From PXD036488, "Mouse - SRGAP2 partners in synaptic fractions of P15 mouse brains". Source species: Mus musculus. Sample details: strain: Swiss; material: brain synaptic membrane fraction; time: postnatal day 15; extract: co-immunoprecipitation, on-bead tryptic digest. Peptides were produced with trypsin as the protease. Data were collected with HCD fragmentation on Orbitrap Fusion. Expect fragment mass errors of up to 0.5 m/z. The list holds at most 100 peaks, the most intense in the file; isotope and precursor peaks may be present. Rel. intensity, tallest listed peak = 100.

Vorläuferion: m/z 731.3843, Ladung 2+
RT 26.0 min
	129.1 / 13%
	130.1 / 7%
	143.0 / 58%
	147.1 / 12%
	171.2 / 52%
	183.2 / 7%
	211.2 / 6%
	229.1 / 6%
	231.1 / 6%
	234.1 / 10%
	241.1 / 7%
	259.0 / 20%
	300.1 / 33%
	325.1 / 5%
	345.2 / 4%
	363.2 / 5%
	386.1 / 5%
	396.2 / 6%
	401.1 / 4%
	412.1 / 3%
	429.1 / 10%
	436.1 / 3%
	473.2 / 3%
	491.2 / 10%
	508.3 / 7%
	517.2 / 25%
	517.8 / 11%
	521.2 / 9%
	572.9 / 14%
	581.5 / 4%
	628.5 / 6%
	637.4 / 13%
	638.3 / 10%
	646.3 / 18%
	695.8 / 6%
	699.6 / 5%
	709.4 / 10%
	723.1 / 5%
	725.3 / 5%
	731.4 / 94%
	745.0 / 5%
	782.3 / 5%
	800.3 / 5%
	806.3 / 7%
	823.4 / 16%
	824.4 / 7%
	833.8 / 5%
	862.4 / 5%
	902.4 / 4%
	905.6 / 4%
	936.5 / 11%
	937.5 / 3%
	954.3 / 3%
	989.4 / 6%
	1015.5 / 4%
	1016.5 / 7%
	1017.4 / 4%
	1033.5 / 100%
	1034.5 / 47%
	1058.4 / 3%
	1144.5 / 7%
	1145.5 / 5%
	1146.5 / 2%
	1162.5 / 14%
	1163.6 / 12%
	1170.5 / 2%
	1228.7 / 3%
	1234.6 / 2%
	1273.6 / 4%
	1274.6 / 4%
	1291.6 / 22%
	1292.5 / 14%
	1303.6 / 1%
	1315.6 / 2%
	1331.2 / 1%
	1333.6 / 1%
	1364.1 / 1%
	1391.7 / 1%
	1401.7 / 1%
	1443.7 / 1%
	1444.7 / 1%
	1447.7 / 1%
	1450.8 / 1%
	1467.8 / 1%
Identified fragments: y1 +K = 147.1 | y2 +S = 234.1 | y3 +E = 363.2 | y4 +K = 491.2 | y5 +F = 638.3 | y6 +A = 709.4 | y7 +N = 823.4 | y8 +L = 936.5 | y9 +P = 1033.5 | y9++ = 517.2 | y10 +E = 1162.5 | y11 +E = 1291.6 | y11++ = 646.3 | y12++ +V = 695.8 | b2 +AV = 171.2 | b3 +E = 300.1 | b4 +E = 429.1 | b8 = 824.4 | b11 +FKE = 1228.7 | b12 +S = 1315.6 | y1-H2O = 129.1 | y3-H2O = 345.2 | y4-H2O = 473.2 | y9-H2O = 1015.5 | y9-NH3 = 1016.5 | y10-H2O = 1144.5 | y10-H2O++ = 572.9 | y11-H2O = 1273.6 | y11-H2O++ = 637.4 | a2 = 143.0 | a4 = 401.1 | y8 isotope = 937.5 | y9-NH3 isotope = 1017.4 | y9 isotope = 1034.5 | y10 isotope = 1163.6 | y11 isotope = 1292.5
Sequence: AVEEPLNAFKESK (confident, 99%)
Modifications: none; Molecular formula: C65H104N16O22; Precursor mass error: +2.0 ppm; Intensity explained: 66%; Bond coverage: 12 of 12; Neutral mass: 1460.754 Da; Order not fixed by the main ion series: none